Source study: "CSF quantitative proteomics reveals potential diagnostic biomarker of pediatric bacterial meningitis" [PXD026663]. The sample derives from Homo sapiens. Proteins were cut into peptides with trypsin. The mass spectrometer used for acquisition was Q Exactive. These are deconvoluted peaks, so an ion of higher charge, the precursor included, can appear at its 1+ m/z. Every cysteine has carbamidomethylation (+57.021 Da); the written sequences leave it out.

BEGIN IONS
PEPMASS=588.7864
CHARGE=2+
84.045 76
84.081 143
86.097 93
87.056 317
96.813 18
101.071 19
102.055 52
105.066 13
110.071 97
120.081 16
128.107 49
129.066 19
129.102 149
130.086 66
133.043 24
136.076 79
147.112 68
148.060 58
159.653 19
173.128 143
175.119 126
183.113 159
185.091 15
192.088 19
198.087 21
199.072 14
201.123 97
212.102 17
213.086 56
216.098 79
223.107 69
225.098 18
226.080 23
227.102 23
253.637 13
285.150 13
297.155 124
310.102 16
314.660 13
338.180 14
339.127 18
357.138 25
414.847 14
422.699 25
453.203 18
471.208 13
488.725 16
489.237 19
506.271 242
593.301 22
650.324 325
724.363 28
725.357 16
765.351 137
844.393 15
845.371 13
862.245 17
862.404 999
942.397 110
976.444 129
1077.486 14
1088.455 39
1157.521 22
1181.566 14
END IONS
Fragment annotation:
immonium N	87.056
immonium Y	136.076
a2	173.128
y1	175.119
b2-H2O	183.113
internal SP	185.091
internal TN-H2O	198.087
b2	201.123
internal NP	212.102
internal PD	213.086
internal TN	216.098
y5^2	297.155
y2	338.180
internal PDGS	357.138
y8-H2O^2	422.699
y9^2	488.725
y4	506.271
y5	593.301
y6	650.324
y7	765.351
y8-H2O	844.393
y8-NH3	845.371
y8	862.404
y9	976.444
y10	1077.486
Top candidate: VTNPDGSPAYR
Assignment confidence: confident, 99%
Molecular formula: C50H77N15O18
Intensity explained: 68%
Bonds covered: 9 of 10
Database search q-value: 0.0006
From protein: Complement C3 (C3, P01024)
Position in protein: 376-386
Organism: Homo sapiens
Measured neutral mass: 1175.558 Da
Cleavage: one end was not made by the enzyme
Stretches of unproven order: P8-A9